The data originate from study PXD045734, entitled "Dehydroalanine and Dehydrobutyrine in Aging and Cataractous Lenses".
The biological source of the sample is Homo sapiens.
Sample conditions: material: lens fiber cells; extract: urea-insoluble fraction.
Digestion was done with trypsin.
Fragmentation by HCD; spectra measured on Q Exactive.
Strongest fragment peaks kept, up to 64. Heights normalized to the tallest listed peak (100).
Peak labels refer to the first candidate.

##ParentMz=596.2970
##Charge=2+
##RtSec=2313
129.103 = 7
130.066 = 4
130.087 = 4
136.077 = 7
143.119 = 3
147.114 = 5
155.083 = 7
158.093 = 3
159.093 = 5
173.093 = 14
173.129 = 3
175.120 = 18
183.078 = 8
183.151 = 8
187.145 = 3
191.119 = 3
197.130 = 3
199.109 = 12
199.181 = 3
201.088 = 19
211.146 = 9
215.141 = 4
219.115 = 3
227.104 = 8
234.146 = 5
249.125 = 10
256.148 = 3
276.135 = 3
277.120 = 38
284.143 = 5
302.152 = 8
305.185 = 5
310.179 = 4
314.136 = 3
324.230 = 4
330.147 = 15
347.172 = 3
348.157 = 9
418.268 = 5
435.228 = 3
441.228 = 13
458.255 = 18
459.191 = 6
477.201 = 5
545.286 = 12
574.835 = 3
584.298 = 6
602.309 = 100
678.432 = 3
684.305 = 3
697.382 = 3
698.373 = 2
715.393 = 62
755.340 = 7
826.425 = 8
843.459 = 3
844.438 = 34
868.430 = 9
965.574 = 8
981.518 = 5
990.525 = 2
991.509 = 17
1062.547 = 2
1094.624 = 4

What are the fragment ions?
158.093 [y1-NH3], 159.093 [imm. W], 173.093 [a2], 175.120 [y1], 183.078 [b2-H2O], 191.119 [internal-AF-CO], 201.088 [b2], 219.115 [internal-AF], 249.125 [internal-FQ(+0.98)-CO], 256.148 [internal-PW-CO], 277.120 [internal-FQ(+0.98)], 284.143 [internal-PW], 330.147 [b3-H2O], 348.157 [b3], 441.228 [y3-NH3], 458.255 [y3], 459.191 [b4-H2O], 477.201 [b4], 545.286 [y4], 584.298 [y5-H2O], 602.309 [y5], 697.382 [y6-H2O], 698.373 [y6-NH3], 715.393 [y6], 826.425 [y7-H2O], 844.438 [y7], 991.509 [y8], 1062.547 [y9]

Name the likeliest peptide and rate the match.
Q(+0.98)AFQ(+0.98)IGSPWR (very strong)